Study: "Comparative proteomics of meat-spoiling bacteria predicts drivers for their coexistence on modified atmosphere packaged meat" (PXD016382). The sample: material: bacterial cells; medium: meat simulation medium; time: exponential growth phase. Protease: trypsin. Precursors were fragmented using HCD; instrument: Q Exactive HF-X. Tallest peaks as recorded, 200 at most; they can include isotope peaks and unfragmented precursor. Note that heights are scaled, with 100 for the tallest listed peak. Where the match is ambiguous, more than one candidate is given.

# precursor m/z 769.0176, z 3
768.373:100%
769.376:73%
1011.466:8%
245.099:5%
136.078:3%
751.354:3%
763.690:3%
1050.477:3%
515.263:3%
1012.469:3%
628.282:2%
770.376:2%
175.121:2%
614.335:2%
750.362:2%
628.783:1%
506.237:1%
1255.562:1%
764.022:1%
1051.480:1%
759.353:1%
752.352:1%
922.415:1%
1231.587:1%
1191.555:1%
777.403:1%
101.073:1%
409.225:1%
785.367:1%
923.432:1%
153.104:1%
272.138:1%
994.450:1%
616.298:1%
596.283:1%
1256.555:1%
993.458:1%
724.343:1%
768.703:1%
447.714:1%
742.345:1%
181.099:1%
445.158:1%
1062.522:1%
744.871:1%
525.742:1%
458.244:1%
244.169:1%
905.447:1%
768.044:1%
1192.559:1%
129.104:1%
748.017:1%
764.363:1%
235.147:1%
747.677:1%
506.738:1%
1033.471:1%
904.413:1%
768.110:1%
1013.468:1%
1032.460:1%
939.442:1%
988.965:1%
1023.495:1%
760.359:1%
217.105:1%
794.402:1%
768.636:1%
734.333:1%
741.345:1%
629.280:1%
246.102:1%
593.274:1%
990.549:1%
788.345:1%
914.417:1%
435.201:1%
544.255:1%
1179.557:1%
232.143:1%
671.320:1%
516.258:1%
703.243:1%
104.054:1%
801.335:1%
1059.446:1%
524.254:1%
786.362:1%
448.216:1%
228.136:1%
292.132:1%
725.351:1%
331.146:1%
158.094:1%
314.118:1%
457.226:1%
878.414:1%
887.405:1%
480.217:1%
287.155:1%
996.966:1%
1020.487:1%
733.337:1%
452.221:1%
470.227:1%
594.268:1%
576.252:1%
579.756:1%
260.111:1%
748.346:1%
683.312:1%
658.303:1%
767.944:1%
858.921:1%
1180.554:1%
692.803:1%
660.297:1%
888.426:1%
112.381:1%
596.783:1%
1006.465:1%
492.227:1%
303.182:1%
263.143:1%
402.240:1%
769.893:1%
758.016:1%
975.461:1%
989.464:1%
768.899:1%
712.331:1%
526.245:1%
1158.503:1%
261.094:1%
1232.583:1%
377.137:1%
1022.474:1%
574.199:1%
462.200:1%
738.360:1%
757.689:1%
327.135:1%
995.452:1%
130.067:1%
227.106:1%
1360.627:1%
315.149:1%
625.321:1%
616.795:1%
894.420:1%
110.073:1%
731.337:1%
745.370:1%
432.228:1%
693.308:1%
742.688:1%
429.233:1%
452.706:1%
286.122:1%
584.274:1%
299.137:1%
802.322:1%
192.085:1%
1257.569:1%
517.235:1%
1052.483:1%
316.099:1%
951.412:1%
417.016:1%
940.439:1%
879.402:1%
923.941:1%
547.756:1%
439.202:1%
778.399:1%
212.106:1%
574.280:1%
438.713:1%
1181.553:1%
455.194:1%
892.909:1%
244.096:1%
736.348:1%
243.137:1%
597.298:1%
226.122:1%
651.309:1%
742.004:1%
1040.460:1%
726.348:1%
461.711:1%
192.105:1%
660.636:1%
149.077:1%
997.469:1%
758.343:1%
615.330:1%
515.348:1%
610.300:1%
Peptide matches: {"YVGHSNTYQPM[+15.9949]PENFDAYR": "high"}
Chemical formula: C102H141N27O33S | Cleavages seen: 15 of 18 | Neutral mass: 2304.031 Da
Peak labels: 1011.466: y(8); 136.078: immonium Y; 1050.477: b(9); 1012.469: y(8) iso1; 628.282: y(10)^2; 175.121: y(1); 628.783: y(10)^2 iso1; 506.237: y(8)^2; 1255.562: y(10); 1051.480: b(9) iso1; 759.353: b(7); 922.415: b(8); 1191.555: y(10)-CH4SO; 101.073: immonium Q; 409.225: y(3); 785.367: y(6); 596.283: y(10)-CH4SO^2; 1256.555: y(10) iso1; 993.458: y(8)-H2O; 525.742: b(9)^2; 1192.559: y(10)-CH4SO iso1; 748.017: prec-CH4SO^3 iso1; 235.147: a(2); 747.677: prec-CH4SO^3; 506.738: y(8)^2 iso1; 1033.471: b(9)-H2O iso1; 904.413: b(8)-H2O; 1013.468: y(8) iso2; 1032.460: b(9)-H2O; 760.359: b(7) iso1; 741.345: b(7)-H2O; 629.280: y(10)^2 iso2; 914.417: y(7); 544.255: b(5); 671.320: y(5); 104.054: immonium M; 524.254: y(4); 158.094: y(1)-NH3; 457.226: b(4); 579.756: y(9)^2; 748.346: prec-CH4SO^3 iso2; 683.312: y(11)-H2O^2; 658.303: b(6); 596.783: y(10)-CH4SO^2 iso1; 263.143: b(2); 526.245: b(9)^2 iso1; 1158.503: y(9); 894.420: a(8); 110.073: immonium H; 429.233: a(4); 452.706: b(8)-H2O^2; 1257.569: y(10) iso2; 517.235: b(9)-NH3^2; 1052.483: b(9) iso2; 547.756: y(9)-CH4SO^2; 461.711: b(8)^2
Probable second peptide in the scan: GGLESVDNGQFEGAR (2+), giving 228.136: b(3); 303.182: y(3); 432.228: y(4); 1179.557: y(11)